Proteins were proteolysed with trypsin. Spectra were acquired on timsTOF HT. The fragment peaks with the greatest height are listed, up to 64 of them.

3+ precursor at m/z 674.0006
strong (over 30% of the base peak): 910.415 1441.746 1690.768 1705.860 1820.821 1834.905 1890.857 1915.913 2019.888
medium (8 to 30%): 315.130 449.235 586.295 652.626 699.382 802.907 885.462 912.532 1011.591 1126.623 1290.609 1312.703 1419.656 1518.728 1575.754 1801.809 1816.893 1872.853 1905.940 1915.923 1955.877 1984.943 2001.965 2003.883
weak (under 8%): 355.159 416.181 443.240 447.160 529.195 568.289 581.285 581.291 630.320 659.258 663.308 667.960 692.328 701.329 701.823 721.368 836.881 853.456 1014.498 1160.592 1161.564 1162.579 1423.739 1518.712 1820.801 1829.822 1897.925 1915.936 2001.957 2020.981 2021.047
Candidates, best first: {"NAETYEWDVPREELLR": "99%"}
Modifications: none
Elemental formula: C89H134N24O30
Calculated mass: 2018.9698 Da
Precursor error: +5.0 ppm
Matched intensity: 38%
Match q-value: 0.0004
Assigned peaks:
315.130	b_3
416.181	b_4
721.368	y_11++
802.907	y_12++
912.532	y_7
1011.591	y_8
1126.623	y_9
1312.703	y_10
1423.739	y_11-H2O
1441.746	y_11
1705.860	y_13
1816.893	y_14-H2O
1834.905	y_14
1905.940	y_15
Probably co-isolated: MAENGVEEFEWLHSSAGK, charge 3, m/z 674.31; its peaks: y_5 449.235, y_6 586.295, y_7 699.382, y_8 885.462, y_9 1014.498, y_10 1161.564, y_11 1290.609, y_12 1419.656, y_13 1518.728, y_14 1575.754